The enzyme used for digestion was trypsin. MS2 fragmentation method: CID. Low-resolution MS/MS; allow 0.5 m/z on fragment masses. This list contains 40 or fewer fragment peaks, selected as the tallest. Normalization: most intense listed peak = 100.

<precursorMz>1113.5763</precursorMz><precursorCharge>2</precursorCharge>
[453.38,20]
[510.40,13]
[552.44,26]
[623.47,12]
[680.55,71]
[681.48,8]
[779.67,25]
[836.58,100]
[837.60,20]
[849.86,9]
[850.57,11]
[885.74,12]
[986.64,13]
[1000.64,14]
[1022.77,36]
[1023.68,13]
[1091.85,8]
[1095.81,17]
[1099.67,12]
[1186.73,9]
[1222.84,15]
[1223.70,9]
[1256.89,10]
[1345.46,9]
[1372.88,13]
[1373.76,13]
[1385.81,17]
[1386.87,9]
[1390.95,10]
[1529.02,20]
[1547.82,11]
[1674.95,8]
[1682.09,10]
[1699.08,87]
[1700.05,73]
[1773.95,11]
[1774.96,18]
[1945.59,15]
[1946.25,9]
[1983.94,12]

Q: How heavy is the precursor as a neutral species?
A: 2225.138 Da; that is (m/z − 1.00728) times 2.

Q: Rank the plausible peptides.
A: IIETAPTDYLSWGVGAVGNPR[+10.0083]
Est. probability: 99%

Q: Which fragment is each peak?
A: 453.38 y4, 510.40 b5-H2O, 552.44 y5, 623.47 y6, 680.55 y7, 681.48 y7 iso1, 779.67 y8, 836.58 y9, 837.60 y9 iso1, 885.74 y17²⁺, 986.64 b9-H2O, 1000.64 y19²⁺, 1022.77 y10, 1023.68 y10 iso1, 1099.67 b10-H2O, 1186.73 b11-H2O, 1222.84 y12, 1223.70 y12 iso1, 1372.88 b12-H2O, 1373.76 b12-H2O iso1, 1385.81 y13, 1386.87 y13 iso1, 1390.95 b12, 1529.02 b14-H2O, 1674.95 b16, 1699.08 y16, 1700.05 y16 iso1, 1773.95 b17

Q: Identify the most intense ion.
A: The ion observed at m/z 836.58 is y9. It represents the last 9 residues (GVGAVGNPR), charge 1+.

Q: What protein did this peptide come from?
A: Bifunctional autolysin (atl, P0C5Z8), residues 298 to 318 (not unique: other genes encoding it, 17).